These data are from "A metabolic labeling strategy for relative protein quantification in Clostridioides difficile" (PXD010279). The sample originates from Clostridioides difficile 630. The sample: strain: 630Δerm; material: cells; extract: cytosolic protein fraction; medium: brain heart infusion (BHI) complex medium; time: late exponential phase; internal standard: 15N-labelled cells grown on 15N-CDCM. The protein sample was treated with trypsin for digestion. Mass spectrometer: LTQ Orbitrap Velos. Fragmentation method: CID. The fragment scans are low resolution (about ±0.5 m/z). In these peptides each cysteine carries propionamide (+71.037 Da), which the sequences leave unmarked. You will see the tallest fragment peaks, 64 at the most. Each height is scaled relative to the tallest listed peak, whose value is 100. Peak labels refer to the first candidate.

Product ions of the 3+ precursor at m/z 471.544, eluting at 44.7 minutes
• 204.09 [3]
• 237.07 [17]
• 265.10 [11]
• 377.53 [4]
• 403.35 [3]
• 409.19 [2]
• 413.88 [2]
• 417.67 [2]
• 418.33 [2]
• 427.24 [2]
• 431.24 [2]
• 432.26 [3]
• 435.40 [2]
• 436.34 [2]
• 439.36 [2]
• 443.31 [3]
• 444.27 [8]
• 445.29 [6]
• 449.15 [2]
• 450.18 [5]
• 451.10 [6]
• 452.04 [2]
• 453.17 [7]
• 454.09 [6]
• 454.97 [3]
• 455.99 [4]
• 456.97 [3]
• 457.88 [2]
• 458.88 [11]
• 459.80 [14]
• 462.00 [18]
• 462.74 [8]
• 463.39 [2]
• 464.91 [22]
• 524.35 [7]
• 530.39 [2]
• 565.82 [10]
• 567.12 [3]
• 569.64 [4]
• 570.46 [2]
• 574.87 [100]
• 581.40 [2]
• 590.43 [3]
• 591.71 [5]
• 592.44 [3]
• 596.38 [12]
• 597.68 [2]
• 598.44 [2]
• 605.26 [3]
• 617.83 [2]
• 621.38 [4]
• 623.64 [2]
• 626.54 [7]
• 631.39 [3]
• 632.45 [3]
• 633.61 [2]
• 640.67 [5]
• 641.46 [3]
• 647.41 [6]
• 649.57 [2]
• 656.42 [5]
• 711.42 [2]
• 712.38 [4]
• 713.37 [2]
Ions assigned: y2 +GK (204.09), y7++ (403.35), y9++ +IE (524.35), y10++ +T (574.87), y11++ +Y (656.42), b2 +TY (265.10), y8-H2O++ (458.88), y10-H2O++ (565.82), b10-H2O++ (596.38), a2 (237.07)
First choice: TYTIEAM(ox)MHDGK
Match confidence: 0.70
Also possible: TYTIEAMM(ox)HDGK (confidence 0.30)
Source protein: Proline--tRNA ligase 2 (proS2, Q18CD7)
Organism: Clostridioides difficile
Precursor neutral mass: 1411.610 Da